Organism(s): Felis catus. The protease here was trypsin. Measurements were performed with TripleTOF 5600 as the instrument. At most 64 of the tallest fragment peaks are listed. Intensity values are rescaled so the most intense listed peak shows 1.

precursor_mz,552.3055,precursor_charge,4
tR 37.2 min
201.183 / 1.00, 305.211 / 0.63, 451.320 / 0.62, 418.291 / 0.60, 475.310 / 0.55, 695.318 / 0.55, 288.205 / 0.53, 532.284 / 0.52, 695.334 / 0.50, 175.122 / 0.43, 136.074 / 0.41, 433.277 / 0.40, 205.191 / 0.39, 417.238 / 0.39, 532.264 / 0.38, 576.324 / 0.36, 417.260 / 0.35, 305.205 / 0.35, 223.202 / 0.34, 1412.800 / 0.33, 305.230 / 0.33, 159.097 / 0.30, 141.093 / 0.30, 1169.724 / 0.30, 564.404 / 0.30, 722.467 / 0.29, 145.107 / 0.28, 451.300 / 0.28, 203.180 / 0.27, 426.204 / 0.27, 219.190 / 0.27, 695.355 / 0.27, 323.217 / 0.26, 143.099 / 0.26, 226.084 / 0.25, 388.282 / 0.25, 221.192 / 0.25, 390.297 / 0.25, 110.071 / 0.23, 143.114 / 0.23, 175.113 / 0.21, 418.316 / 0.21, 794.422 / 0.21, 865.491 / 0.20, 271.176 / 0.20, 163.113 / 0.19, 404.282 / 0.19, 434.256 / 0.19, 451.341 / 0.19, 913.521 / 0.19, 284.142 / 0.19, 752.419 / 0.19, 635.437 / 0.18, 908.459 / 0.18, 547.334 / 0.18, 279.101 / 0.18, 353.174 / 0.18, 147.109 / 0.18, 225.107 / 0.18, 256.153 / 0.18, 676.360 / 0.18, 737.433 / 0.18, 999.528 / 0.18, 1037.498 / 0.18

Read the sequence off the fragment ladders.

The precursor appears at m/z 552.3055 with charge 4+; its neutral mass is 2205.193 Da.

From the C-terminus, the y series, with water plus one proton (19.018) as its origin:
y1 175.122: +156.104 = R
y2 288.205: +113.083 = L/I
y3 417.238: +129.033 = E
y4 532.264: +115.026 = D
y5 695.334: +163.070 = Y
y7 908.459: +213.125 = tentatively G + R, or N + V, order unknown
y8 1037.498: +129.039 = E
Delta (MH+ - last y): 1168.70 = a stretch of undetermined residues

b series, N-terminal residue first, counted from a proton (1.007):
b1 418.291: +417.284 = L/I with the terminal +304.21
b2 475.310: +57.019 = G
b? 1169.724: +694.414 = a stretch of undetermined residues
b? 1412.800: +243.076 = tentatively D + Q, or E + N, order unknown

Given the precursor mass, the b ion at 1412.800 and the y ion at 908.459 break bonds that are 114.05 apart: N
Given the precursor mass, the b ion at 1412.800 and the y ion at 695.334 break bonds that are 99.07 apart: V

Combined: [iTRAQ8plex]-LG[694.414]ENVYDELR. These steps give only the mass of each gap. Read L as L or I.

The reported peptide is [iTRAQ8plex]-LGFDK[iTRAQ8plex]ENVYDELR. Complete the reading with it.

694.414: FDK[iTRAQ8plex], 694.396 by calculation
Calculated mass 2205.189 Da; observed 2205.193 Da.

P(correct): 0.99
Matched peaks:
immonium Y	136.074
y1	175.122
y2-NH3	271.176
y2	288.205
cleaved tag	305.211
a1	390.297
y3	417.238
b1	418.291
b2	475.310
y4	532.264
y5	695.334
y7	908.459
y8	1037.498
b5	1169.724
b7	1412.800